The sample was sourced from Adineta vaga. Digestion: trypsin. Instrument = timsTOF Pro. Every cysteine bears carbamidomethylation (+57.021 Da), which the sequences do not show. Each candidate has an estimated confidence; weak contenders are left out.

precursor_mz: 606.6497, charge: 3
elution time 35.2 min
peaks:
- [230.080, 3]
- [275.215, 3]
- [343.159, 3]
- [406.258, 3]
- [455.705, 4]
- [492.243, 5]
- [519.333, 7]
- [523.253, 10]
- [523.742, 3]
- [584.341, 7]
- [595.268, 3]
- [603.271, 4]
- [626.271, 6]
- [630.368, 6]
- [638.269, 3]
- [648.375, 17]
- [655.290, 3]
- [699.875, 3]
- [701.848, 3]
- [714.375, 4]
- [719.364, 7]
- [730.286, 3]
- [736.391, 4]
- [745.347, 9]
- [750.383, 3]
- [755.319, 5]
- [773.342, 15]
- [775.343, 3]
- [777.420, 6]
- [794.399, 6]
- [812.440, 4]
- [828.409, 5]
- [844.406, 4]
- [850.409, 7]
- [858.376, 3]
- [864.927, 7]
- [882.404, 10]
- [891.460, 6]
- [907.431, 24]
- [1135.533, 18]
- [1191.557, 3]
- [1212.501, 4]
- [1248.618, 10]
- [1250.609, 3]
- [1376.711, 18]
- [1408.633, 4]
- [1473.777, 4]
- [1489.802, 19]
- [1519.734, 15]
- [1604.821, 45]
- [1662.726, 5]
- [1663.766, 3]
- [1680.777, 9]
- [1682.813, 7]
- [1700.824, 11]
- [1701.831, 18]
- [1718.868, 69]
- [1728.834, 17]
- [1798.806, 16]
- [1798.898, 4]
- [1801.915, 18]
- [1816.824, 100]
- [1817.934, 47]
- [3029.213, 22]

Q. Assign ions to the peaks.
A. y4 (519.333), y5 +E (648.375), y6 +E (777.420), y7 +N (891.460), y9 +ED (1135.533), y10 +L (1248.618), y11 +K (1376.711), y12 +L (1489.802), y13 +D (1604.821), y14 +N (1718.868), y5-H2O (630.368), y12-H2O 2+ (736.391), y13-NH3 2+ (794.399), y14-NH3 (1701.831), parent (1817.934), int. NDL (343.159)

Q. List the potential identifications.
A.
  VNDLKLEDNEELMKK (0.99)

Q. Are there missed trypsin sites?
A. 2 left uncut: after K5 and K14.

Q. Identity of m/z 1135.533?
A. You are looking at y9 at m/z 1135.533, which corresponds to the last 9 residues (EDNEELMKK), charge 1+.